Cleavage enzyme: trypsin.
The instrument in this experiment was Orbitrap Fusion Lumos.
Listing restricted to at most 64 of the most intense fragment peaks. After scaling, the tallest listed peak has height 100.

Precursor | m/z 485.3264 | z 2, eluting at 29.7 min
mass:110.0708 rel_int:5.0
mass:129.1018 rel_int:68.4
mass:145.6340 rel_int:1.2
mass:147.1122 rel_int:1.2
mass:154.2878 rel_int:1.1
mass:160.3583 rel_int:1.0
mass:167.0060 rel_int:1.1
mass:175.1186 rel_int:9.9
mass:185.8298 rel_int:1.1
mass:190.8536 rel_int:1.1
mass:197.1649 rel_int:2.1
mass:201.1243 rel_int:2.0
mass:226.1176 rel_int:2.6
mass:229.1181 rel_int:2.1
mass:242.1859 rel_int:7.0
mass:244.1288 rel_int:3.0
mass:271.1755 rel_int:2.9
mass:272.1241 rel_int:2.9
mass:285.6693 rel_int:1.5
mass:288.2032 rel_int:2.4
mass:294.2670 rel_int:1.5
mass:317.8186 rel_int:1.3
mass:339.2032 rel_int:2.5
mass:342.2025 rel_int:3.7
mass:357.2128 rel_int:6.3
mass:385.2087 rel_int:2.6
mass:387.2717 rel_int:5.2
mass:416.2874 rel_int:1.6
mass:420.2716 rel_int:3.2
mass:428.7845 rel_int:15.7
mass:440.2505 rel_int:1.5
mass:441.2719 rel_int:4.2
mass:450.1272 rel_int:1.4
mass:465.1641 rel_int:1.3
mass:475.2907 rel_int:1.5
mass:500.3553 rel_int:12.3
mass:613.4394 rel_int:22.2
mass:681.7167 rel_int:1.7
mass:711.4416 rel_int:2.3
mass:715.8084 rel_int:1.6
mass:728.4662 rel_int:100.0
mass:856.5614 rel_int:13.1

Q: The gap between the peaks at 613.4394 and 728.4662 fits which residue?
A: The separation is 115.0268, consistent with aspartate (D) at residue mass 115.0269.

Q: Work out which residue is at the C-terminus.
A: Residue: arginine (R).

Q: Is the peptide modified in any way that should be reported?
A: No modification to report.

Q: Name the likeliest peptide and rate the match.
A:
* IKDILVLR: 99%

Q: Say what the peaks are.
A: 175.1186 y1 | 201.1243 int DI-CO | 229.1181 int DI | 242.1859 b2 | 244.1288 int KD | 271.1755 y2-NH3 | 288.2032 y2 | 339.2032 b3-H2O | 342.2025 int DIL | 357.2128 b3 | 387.2717 y3 | 420.2716 y7-NH3^2+ | 428.7845 y7^2+ | 441.2719 int DILV | 500.3553 y4 | 613.4394 y5 | 711.4416 y6-NH3 | 728.4662 y6 | 856.5614 y7

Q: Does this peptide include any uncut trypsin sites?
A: 1, located after K2.

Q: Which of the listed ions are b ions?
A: b2 and b3.

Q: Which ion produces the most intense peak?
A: The ion at m/z 728.4662 is y6, corresponding to the last 6 residues (DILVLR), charge 1+.